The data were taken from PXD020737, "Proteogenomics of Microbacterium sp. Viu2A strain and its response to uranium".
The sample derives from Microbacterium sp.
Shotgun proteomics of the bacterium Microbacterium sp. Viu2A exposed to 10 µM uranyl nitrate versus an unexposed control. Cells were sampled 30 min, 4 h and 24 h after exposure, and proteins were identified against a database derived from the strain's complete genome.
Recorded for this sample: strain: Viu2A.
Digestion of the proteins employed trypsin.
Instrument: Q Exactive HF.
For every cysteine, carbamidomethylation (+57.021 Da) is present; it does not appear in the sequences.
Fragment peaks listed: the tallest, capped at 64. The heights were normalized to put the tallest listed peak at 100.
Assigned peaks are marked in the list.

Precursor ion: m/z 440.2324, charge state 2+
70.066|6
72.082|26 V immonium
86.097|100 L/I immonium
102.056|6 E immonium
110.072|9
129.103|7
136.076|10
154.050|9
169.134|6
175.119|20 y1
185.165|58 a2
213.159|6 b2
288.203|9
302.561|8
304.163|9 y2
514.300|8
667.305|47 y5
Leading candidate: IVSFEER (good, 90%)
Molecular formula: C39H62N10O13; Bond coverage: 3 of 6; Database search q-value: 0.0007; Precursor neutral mass: 878.450 Da; Order not shown by the fragments: I1-V2, S3-E5